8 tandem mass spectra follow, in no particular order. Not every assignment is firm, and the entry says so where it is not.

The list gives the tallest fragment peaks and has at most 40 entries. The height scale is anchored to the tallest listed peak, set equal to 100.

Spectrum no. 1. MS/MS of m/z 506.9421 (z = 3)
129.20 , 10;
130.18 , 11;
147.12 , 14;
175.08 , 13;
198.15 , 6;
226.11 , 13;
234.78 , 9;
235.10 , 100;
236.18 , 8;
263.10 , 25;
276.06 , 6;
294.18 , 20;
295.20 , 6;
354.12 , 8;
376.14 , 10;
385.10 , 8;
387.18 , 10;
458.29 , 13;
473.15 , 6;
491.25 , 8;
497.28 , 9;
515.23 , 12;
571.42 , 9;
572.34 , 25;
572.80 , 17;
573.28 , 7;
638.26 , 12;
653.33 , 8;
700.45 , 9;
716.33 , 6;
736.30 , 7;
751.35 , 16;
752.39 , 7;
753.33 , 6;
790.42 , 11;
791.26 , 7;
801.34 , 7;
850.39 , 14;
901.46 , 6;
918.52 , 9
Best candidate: DFLPQQHFLVFK [99%]
Explained intensity: 49%
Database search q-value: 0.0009
Organism: Trichodesmium erythraeum
Neutral mass: 1517.804 Da
Marked peaks: 130.18 -> y1-NH3; 147.12 -> y1; 235.10 -> a2; 263.10 -> b2; 276.06 -> y2-H2O; 294.18 -> y2; 376.14 -> b3; 473.15 -> b4; 572.34 -> y9 2+; 653.33 -> y5; 790.42 -> y6; 901.46 -> y7-NH3; 918.52 -> y7

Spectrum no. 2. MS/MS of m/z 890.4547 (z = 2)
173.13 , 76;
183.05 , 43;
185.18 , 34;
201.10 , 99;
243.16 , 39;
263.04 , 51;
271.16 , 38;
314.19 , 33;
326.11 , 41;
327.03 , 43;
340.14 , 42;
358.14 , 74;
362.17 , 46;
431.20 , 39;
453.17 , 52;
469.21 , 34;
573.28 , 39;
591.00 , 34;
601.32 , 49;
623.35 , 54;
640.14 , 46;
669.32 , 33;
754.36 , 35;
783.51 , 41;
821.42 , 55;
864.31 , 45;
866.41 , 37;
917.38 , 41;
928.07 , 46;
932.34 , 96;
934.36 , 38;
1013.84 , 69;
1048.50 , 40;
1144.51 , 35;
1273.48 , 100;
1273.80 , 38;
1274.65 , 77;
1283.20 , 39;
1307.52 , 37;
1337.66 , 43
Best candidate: TVLEPLELM[Oxidation]DAVFMR [60%]; else TVLEPLELMDAVFM[Oxidation]R [30%]
The fragments leave the site open.
Organism: Trichodesmium erythraeum
Neutral mass: 1778.895 Da
Marked peaks (first sequence): 173.13 -> a2; 183.05 -> b2-H2O; 201.10 -> b2; 314.19 -> b3; 453.17 -> y3; 623.35 -> y5; 669.32 -> y11 2+; 1337.66 -> y11

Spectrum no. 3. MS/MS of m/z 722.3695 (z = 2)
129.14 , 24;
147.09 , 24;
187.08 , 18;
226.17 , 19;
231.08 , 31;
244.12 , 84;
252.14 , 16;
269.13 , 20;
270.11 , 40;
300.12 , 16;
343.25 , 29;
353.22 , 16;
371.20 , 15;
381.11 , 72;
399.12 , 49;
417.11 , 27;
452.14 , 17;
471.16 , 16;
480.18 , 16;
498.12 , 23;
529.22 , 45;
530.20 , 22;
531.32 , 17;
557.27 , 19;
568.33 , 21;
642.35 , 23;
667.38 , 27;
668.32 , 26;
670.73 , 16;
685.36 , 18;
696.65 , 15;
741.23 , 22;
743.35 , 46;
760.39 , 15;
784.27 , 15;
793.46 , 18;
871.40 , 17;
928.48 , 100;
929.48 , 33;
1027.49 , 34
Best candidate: EGTEVGQTIGEVPK [99%]
Explained intensity: 58%
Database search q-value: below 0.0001
Organism: Trichodesmium erythraeum
Neutral mass: 1442.724 Da
Marked peaks: 129.14 -> y1-H2O; 147.09 -> y1; 187.08 -> b2; 226.17 -> y2-H2O; 244.12 -> y2; 270.11 -> b3-H2O; 343.25 -> y3; 399.12 -> b4-H2O; 417.11 -> b4; 498.12 -> b5-H2O; 529.22 -> y5; 642.35 -> y6; 743.35 -> y7; 784.27 -> b8-H2O; 871.40 -> y8; 928.48 -> y9; 929.48 -> y9 M+1; 1027.49 -> y10

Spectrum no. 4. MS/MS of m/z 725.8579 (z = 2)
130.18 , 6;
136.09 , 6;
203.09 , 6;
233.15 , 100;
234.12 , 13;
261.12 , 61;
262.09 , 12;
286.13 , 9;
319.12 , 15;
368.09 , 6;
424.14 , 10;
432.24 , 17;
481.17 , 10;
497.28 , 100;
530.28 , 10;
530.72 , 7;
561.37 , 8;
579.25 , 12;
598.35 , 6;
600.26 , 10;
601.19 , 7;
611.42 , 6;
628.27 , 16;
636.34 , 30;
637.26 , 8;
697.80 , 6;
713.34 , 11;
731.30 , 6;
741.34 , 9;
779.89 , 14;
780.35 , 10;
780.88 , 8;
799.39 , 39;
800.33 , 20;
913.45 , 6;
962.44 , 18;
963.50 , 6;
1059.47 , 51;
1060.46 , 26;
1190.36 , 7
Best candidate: IFMPYYGFLGDK [99%]
Explained intensity: 61%
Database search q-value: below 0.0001
Organism: Trichodesmium erythraeum
Neutral mass: 1449.701 Da
Marked peaks: 130.18 -> y1-NH3; 136.09 -> immonium Y; 233.15 -> a2; 261.12 -> b2; 262.09 -> y2; 319.12 -> y3; 432.24 -> y4; 530.28 -> y9 2+; 561.37 -> y5-H2O; 579.25 -> y5; 636.34 -> y6; 637.26 -> y6 M+1; 799.39 -> y7; 800.33 -> y7 M+1; 962.44 -> y8; 963.50 -> y8 M+1; 1059.47 -> y9; 1060.46 -> y9 M+1

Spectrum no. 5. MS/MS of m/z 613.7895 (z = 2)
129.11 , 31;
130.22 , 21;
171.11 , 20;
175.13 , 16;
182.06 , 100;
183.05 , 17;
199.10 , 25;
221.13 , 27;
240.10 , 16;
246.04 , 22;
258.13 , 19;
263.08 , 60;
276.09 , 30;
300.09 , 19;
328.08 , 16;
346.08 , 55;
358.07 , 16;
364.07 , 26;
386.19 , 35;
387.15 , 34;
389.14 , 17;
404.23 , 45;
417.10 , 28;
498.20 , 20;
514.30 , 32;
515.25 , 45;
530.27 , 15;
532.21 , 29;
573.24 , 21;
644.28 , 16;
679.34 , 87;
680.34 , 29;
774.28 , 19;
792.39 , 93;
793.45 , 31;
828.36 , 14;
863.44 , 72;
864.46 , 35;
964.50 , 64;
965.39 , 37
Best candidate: DM[Oxidation]TALFQQEK [99%]
Explained intensity: 66%
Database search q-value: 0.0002
Organism: Trichodesmium erythraeum
Neutral mass: 1225.564 Da
Marked peaks: 129.11 -> y1-H2O; 246.04 -> b2-NH3; 258.13 -> y2-H2O; 263.08 -> b2; 276.09 -> y2; 346.08 -> b3-H2O; 364.07 -> b3; 386.19 -> y3-H2O; 404.23 -> y3; 417.10 -> b4-H2O; 515.25 -> y4-NH3; 530.27 -> b5-H2O; 532.21 -> y4; 679.34 -> y5; 680.34 -> y5 M+1; 792.39 -> y6; 793.45 -> y6 M+1; 863.44 -> y7; 864.46 -> y7 M+1; 964.50 -> y8; 965.39 -> y8 M+1

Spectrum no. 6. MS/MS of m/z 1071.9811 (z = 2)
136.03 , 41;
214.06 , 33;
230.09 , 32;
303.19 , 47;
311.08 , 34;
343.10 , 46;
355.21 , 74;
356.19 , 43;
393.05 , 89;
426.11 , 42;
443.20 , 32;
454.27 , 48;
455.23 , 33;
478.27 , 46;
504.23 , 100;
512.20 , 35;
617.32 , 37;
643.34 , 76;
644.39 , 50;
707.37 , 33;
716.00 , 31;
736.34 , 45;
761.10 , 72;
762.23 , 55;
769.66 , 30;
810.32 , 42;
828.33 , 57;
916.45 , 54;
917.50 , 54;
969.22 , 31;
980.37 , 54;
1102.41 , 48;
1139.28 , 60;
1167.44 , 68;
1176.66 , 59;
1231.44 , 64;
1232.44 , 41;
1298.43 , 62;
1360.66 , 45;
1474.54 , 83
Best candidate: YTQIVNEEWGTDM[Oxidation]AWAGR [90%]
Explained intensity: 13%
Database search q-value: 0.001
Organism: Trichodesmium erythraeum
Neutral mass: 2141.948 Da
Marked peaks: 214.06 -> y2-H2O; 303.19 -> y3; 393.05 -> b3; 707.37 -> y6; 980.37 -> y9

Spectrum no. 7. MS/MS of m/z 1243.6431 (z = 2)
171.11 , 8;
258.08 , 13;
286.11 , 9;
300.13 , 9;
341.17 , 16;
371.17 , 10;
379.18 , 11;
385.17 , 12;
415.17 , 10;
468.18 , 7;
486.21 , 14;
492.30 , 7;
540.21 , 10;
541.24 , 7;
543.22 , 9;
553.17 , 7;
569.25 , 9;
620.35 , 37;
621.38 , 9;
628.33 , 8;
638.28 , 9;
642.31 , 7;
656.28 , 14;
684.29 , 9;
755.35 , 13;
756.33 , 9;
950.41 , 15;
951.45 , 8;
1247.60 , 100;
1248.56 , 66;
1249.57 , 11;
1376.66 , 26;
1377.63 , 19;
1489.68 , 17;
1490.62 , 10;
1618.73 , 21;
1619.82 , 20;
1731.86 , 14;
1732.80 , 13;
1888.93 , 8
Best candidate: ADALDLGVIELEPTVTNDQIGFR [99%]
Explained intensity: 73%
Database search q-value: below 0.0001
Organism: Trichodesmium erythraeum
Neutral mass: 2485.272 Da
Marked peaks: 258.08 -> b3; 371.17 -> b4; 379.18 -> y3; 468.18 -> b5-H2O; 486.21 -> b5; 492.30 -> y4; 620.35 -> y5; 621.38 -> y5 M+1; 628.33 -> a7; 638.28 -> b7-H2O; 656.28 -> b7; 755.35 -> b8; 950.41 -> y8; 951.45 -> y8 M+1; 1247.60 -> y11; 1248.56 -> y11 M+1; 1376.66 -> y12; 1377.63 -> y12 M+1; 1489.68 -> y13; 1490.62 -> y13 M+1; 1618.73 -> y14; 1731.86 -> y15; 1732.80 -> y15 M+1

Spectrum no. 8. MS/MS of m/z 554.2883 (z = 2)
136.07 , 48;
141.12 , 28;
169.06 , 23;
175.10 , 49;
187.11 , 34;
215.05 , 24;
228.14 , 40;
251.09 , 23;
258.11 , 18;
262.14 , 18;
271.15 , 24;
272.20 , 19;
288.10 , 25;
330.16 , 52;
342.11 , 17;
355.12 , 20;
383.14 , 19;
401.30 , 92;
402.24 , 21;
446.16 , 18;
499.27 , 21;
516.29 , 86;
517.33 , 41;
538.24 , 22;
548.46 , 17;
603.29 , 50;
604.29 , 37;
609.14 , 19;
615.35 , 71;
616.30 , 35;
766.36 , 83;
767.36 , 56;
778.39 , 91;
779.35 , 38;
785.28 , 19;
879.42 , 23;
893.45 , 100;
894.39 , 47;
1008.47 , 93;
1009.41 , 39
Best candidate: VDDYVDLLR [99%]
Explained intensity: 62%
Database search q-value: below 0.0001
Organism: Trichodesmium erythraeum
Neutral mass: 1106.562 Da
Marked peaks: 136.07 -> immonium Y; 175.10 -> y1; 187.11 -> a2; 215.05 -> b2; 271.15 -> y2-NH3; 288.10 -> y2; 330.16 -> b3; 401.30 -> y3; 402.24 -> y3 M+1; 499.27 -> y4-NH3; 516.29 -> y4; 615.35 -> y5; 616.30 -> y5 M+1; 778.39 -> y6; 779.35 -> y6 M+1; 893.45 -> y7; 894.39 -> y7 M+1; 1008.47 -> y8; 1009.41 -> y8 M+1

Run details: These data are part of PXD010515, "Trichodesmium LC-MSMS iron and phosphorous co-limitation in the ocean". The sample was obtained from Trichodesmium erythraeum IMS101. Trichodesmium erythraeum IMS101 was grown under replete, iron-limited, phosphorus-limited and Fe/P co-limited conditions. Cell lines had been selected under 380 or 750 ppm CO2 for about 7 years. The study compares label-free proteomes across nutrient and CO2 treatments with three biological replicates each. Experimental condition: strain: IMS101. Protease used: trypsin. Spectra were acquired on Orbitrap Fusion. Fragment masses are of low resolution, good to about 0.5 m/z.